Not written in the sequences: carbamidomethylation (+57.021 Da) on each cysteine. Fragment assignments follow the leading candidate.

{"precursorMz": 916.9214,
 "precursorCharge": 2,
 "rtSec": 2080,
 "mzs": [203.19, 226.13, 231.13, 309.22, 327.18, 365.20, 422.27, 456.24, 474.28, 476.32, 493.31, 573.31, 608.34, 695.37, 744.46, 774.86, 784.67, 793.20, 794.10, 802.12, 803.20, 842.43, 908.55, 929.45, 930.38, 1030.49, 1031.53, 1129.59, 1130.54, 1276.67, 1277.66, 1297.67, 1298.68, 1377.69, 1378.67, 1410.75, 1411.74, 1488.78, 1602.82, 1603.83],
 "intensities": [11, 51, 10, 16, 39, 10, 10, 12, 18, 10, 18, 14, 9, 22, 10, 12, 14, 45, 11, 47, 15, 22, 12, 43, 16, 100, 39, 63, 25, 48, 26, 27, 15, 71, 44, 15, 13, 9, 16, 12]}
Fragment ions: a2 = 203.19, b2 = 231.13, y3 = 365.20, b4 = 456.24, y4-NH3 = 476.32, y4 = 493.31, y5 = 608.34, y6 = 695.37, y13-H2O²⁺ = 744.46, y14²⁺ = 802.12, y7 = 842.43, y8 = 929.45, y8 iso1 = 930.38, y9 = 1030.49, y9 iso1 = 1031.53, y10 = 1129.59, y10 iso1 = 1130.54, y11 = 1276.67, y11 iso1 = 1277.66, y12 = 1377.69, y12 iso1 = 1378.67, y13-NH3 = 1488.78, y14 = 1602.82, y14 iso1 = 1603.83
Match: TEPQTFVTSFSDQSMK
ID confidence: 0.99
PTMs: none | Formula: C79H121N19O29S | Theoretical neutral mass: 1831.8298 Da | Observed mass: 1831.828 Da | Residues the ladder does not order: T1-E2, P3-Q4, S14-K16

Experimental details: An anaerobic enrichment culture dominated by Acetobacterium wieringae (with a minor Comamonas sp.) was grown on H2/bicarbonate with or without isoprene to find proteins involved in isoprene reduction to methylbutene. Label-free comparative metaproteomics of replicate cultures from both conditions was combined with metagenome-assembled genomes. Cleaved with trypsin. How were the spectra acquired? On Orbitrap Fusion Lumos, using HCD. MS2 resolution: low (0.5 m/z tolerance).